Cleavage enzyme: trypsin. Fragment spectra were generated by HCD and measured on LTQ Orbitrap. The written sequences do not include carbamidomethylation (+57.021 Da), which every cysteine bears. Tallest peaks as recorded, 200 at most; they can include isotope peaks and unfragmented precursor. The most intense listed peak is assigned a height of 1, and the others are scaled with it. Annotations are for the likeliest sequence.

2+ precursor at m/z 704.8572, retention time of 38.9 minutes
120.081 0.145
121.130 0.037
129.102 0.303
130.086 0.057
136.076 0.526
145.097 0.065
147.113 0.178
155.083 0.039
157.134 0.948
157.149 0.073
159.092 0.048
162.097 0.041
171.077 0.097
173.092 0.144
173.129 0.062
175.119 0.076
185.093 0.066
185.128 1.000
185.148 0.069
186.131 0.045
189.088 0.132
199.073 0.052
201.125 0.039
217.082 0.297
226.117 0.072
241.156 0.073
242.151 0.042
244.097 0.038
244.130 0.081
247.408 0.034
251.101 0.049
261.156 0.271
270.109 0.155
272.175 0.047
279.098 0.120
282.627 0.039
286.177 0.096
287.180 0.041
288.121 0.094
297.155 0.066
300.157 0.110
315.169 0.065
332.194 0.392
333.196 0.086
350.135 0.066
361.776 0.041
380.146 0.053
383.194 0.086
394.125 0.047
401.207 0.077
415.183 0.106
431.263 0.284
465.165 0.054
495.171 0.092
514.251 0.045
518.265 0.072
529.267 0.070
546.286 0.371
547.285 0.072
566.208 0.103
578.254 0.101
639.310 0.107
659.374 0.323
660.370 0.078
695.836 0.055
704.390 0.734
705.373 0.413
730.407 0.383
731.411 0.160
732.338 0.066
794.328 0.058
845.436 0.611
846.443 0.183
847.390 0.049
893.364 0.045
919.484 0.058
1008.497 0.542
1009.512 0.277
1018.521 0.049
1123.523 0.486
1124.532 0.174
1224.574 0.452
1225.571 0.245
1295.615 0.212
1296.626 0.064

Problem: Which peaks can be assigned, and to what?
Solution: y1-H2O (129.102), y1-NH3 (130.086), imm. Y (136.076), internal AT-CO (145.097), y1 (147.113), internal AT-H2O (155.083), a2 (157.134), internal AT (173.092), b2 (185.128), b2 isotope (186.131), internal TD-CO (189.088), internal TD-H2O (199.073), internal TD (217.082), y2-NH3 (244.130), internal DY-CO (251.101), y2 (261.156), internal ATD-H2O (270.109), internal DY (279.098), b3 (286.177), b3 isotope (287.180), internal ATD (288.121), internal DAL (300.157), y3-NH3 (315.169), y3 (332.194), y3 isotope (333.196), internal YDA (350.135), internal TDY (380.146), b4-H2O (383.194), internal DYD (394.125), b4 (401.207), internal DALD (415.183), y4 (431.263), internal DYDA (465.165), internal TDYD (495.171), y5-NH3 (529.267), y5 (546.286), y5 isotope (547.285), y12-H2O++ (639.310), y6 (659.374), y7 (730.407), y7 isotope (731.411), y8 (845.436), y8 isotope (846.443), y9 (1008.497), y10 (1123.523), y10 isotope (1124.532), y11 (1224.574), y11 isotope (1225.571), y12 (1295.615), y12 isotope (1296.626)

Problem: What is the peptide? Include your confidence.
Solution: LATDYDALDVANK, 99%

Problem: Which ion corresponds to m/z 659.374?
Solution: The ion observed at m/z 659.374 is y6. It represents the last 6 residues (LDVANK), charge 1+.

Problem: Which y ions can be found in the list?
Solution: y1, y2, y3, y4, y5, y6, y7, y8, y9, y10, y11 and y12.

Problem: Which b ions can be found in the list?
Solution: b2, b3 and b4.